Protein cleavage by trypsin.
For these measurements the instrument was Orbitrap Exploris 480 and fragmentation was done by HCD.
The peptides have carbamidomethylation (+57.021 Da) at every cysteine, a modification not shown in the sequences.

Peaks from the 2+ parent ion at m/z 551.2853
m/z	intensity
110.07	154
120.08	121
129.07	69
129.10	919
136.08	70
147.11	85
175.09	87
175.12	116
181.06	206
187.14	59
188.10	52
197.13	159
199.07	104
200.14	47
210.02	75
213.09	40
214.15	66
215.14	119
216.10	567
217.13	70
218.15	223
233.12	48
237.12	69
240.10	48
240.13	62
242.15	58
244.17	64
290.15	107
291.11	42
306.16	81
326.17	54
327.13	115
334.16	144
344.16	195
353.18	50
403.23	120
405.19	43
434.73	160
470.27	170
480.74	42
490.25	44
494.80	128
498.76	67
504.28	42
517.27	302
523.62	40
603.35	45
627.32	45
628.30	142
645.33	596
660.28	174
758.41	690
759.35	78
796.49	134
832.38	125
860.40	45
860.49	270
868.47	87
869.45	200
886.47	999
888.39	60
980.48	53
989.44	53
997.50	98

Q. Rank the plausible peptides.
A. SQQLQNLRD 99%

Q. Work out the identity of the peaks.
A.
  290.15 y(2) +RD
  403.23 y(3) +L
  517.27 y(4) +N
  645.33 y(5) +Q
  758.41 y(6) +L
  886.47 y(7) +Q
  216.10 b(2) +SQ
  344.16 b(3) +Q
  627.32 y(5)-H2O
  628.30 y(5)-NH3
  868.47 y(7)-H2O
  869.45 y(7)-NH3
  434.73 y(7)-H2O^2
  997.50 y(8)-NH3
  498.76 y(8)-H2O^2
  199.07 b(2)-NH3
  327.13 b(3)-NH3
  188.10 a(2)
  214.15 int QL-CO
  242.15 int QL

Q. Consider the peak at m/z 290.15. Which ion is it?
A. The ion y(2) accounts for m/z 290.15: the last 2 residues (RD), charge 1+.

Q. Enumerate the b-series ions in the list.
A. b2 and b3.

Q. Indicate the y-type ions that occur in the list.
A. y2, y3, y4, y5, y6 and y7.